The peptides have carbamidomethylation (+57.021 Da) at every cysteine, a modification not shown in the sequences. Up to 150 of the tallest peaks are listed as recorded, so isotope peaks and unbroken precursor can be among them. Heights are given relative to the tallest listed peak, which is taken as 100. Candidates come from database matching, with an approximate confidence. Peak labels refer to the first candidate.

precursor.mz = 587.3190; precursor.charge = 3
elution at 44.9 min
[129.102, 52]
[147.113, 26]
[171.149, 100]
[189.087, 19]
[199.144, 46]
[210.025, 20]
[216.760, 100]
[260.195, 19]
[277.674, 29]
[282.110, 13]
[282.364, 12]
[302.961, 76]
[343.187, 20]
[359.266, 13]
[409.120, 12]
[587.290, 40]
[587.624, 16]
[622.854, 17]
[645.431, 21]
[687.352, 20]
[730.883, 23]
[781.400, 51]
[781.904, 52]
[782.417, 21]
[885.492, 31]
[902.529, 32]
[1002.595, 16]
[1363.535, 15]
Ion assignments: 147.11 y1 +K | 260.20 y2 +L | 359.27 y3 +V | 645.43 y6 +GTK | 902.53 y8 +QE | 622.85 y11²⁺ +DQV | 730.88 y13²⁺ +SE | 781.40 y14²⁺ +T | 199.14 b2 +VV | 129.10 y1-H2O | 171.15 a2 | 189.09 TS internal | 781.90 y14²⁺ M+1
Peptide call: VVTSEDQVQEGTKVLK
Confidence: firm
PTMs: none | Calculated monoisotopic mass: 1758.9363 Da | Mass error: -0.7 ppm | Explained intensity: 51% | Protein: Cytoskeleton-associated protein 2 (CKAP2, Q8WWK9) | Location: 58-73 | Taxon: Homo sapiens

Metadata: Organism of origin: Homo sapiens. Proteins were proteolysed with trypsin. Data were collected with HCD fragmentation on Q Exactive HF.